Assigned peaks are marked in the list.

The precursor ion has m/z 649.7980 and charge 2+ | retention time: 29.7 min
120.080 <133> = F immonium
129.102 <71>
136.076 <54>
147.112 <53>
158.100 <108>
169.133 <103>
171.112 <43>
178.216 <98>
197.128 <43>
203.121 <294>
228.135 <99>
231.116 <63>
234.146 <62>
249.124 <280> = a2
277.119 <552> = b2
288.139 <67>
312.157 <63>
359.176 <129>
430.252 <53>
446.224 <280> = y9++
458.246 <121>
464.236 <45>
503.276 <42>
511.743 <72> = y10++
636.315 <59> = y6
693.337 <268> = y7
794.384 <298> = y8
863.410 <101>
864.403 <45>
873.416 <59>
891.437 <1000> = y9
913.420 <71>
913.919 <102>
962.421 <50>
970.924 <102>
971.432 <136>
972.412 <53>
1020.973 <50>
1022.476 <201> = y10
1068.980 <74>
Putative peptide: FEMPTGGTATMR
Conf.: fairly confident, 90%
Competing matches: -
Monoisotopic mass: 1297.5795 Da | Error: +1.5 ppm | Matched intensity: 56% | Bonds covered: 5 of 11 | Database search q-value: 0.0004 | Neutral mass: 1297.581 Da

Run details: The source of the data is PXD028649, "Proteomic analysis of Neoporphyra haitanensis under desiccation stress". Source species: Pyropia haitanensis. Sample conditions: material: thalli; treatment: hydrated (control). Cleavage enzyme: trypsin. MS/MS on Orbitrap Fusion Lumos, fragmentation by HCD.